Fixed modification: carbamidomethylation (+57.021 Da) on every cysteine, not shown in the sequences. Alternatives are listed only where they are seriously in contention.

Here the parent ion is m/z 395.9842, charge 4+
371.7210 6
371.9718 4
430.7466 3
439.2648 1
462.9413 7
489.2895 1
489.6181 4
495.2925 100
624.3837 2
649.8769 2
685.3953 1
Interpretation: PPAGGPRAPRPAALPR
Assignment confidence: 90%
Modifications: none
Elemental formula: C70H117N25O17
Share of listed intensity explained: 94%
Bond coverage: 4 of 15
Neutral mass: 1579.908 Da
Residues whose order the peaks leave open: A3-A8, P9-R10, P11-R16
Annotated peaks: [(624.3837, "y6"), (439.2648, "y8(2+)"), (462.9413, "y14(3+)"), (495.2925, "y15(3+)"), (371.7210, "y15(4+)"), (649.8769, "y13-NH3(2+)"), (685.3953, "y14-NH3(2+)"), (371.9718, "y15(4+) iso1")]

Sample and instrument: Fragmentation = HCD. Material: synthetic peptides.